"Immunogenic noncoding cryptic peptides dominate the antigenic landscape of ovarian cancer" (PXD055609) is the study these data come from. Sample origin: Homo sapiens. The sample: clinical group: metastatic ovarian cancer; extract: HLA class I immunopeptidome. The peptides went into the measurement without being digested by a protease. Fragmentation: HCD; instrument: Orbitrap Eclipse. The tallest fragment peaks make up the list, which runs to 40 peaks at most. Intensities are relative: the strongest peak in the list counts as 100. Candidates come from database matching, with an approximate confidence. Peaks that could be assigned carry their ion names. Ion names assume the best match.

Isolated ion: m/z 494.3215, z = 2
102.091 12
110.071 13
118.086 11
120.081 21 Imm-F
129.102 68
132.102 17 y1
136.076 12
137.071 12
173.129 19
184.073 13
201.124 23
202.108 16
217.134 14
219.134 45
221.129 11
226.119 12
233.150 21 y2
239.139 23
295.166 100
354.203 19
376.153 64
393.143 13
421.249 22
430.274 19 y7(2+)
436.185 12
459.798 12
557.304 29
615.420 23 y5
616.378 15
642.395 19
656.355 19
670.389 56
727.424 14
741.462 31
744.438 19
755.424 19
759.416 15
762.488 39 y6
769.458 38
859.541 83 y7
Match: KPFLLRTL
Reliability: 0.99
Modifications: none | Molecular formula: C48H82N12O10 | Theoretical neutral mass: 986.6277 Da | Error: +0.8 ppm | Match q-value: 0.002 | From protein: Tubulin polyglutamylase TTLL5 (TTLL5, Q6EMB2) | Residues: 106-113 | Residues whose order the peaks leave open: L4-R6